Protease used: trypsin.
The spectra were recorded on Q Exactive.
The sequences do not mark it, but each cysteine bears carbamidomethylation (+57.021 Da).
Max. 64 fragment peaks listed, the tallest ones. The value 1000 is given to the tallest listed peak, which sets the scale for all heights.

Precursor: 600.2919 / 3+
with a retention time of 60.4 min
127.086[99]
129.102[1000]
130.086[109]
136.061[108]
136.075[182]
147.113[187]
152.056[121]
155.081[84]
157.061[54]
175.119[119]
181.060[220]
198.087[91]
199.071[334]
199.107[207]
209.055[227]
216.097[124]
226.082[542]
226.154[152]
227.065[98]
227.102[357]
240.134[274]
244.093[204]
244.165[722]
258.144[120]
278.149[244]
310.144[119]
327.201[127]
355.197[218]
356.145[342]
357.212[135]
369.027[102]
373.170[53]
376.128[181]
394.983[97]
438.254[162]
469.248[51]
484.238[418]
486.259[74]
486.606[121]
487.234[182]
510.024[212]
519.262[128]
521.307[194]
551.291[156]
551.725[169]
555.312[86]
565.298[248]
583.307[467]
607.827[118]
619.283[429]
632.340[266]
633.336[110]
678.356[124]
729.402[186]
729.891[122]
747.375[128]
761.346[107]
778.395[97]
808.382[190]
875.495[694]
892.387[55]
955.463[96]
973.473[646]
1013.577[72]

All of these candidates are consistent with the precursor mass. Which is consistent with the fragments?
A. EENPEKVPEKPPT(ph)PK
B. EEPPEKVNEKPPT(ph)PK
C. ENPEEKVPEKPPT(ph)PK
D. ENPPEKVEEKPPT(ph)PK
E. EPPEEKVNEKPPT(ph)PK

Option: C; peptide: ENPEEKVPEKPPT(ph)PK. Totals of matched b and y ions: 7 for A, 6 for B, 9 for C, 7 for D and 6 for E.

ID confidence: 99%
Fragment annotation:
129.102	y1-H2O
130.086	y1-NH3
147.113	y1
216.097	a2
226.082	b2-H2O
226.154	y2-H2O
227.065	b2-NH3
244.093	b2
244.165	y2
310.144	y5^2+
327.201	y3-H3PO4
355.197	internal-PEK
356.145	internal-PEE
357.212	internal-EKV
376.128	internal-PPT(ph)
438.254	y8-H3PO4^2+
484.238	internal-PEEK
487.234	y8^2+
519.262	y13^3+
521.307	y5-H3PO4
583.307	internal-PEEKV
619.283	y5
729.402	y13-H3PO4^2+
747.375	y6
778.395	y13^2+
808.382	b7-H2O
875.495	y8-H3PO4
955.463	y8-H2O
973.473	y8